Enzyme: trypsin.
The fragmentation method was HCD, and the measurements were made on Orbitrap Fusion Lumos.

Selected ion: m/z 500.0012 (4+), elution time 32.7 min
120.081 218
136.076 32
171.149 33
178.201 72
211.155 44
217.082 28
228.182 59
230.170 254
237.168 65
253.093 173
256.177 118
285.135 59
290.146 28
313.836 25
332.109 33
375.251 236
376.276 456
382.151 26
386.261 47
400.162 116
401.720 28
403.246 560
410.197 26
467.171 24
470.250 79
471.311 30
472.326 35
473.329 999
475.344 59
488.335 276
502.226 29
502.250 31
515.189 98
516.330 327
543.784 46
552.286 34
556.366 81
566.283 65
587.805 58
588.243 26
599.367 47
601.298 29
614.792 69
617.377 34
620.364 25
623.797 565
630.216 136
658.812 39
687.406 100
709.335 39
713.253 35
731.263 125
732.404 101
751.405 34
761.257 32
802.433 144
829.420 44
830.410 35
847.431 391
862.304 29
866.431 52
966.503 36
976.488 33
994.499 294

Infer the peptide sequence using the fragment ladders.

Precursor (4+) at m/z 500.0012: neutral mass 1995.976 Da.

From a start of water plus a proton (19.018), the y ions read from the C-terminal end:
y1 376.276: +357.258 = K(+229.16)
y2 473.329: +97.053 = P
y3 620.364: +147.035 = M(+15.99)
y4 751.405: +131.041 = M
y5 866.431: +115.026 = D
Step from the final y ion to the whole peptide (MH+): 1130.55 = a gap, left open

Start at 1.007 (a proton) and follow the b series from the N-terminus:
b2 256.177: +255.170 = a mass that would fit R + V
b3 403.246: +147.069 = F
b4 516.330: +113.084 = L/I
b5 617.377: +101.047 = T
b6 732.404: +115.027 = D
b7 847.431: +115.027 = D
b8 994.499: +147.068 = F

From b 994.499, y 866.431 and the neutral mass: 137.06 = H

These steps get as far as [255.170]FLTDDFHDMM[Oxidation]PK[TMT6plex], leaving the gaps open. I and L are not distinguished.

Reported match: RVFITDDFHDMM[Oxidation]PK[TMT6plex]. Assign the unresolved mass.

RV accounts for the 255.170 gap (calc. 255.170).
The peptide's calculated mass is 1995.975 Da.

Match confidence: fairly high
Other contenders: RVFITDDFHDM[Oxidation]MPK[TMT6plex] | very low
What each peak is (top candidate): y_1 376.276, y_2 473.329, y_2++ 237.168, y_3 620.364, y_4 751.405, y_5 866.431, y_6++ 502.250, b_2 256.177, b_3 403.246, b_4 516.330, b_5 617.377, b_6 732.404, b_7 847.431, b_8 994.499, b_9++ 566.283, b_10++ 623.797, y_3-CH4SO 556.366, y_4-CH4SO 687.406, y_5-CH4SO 802.433, y_6-CH4SO++ 470.250, b_2-NH3++ 120.081, b_5-H2O 599.367, b_7-H2O 829.420, b_7-NH3 830.410, b_8-H2O 976.488, b_10-H2O++ 614.792, a_2 228.182, a_3 375.251, a_4 488.335, a_8 966.503, internal TD 217.082, internal HD 253.093, internal FH 285.135, internal TDD 332.109, internal DFH 400.162, internal DDFH 515.189, intact tag 230.170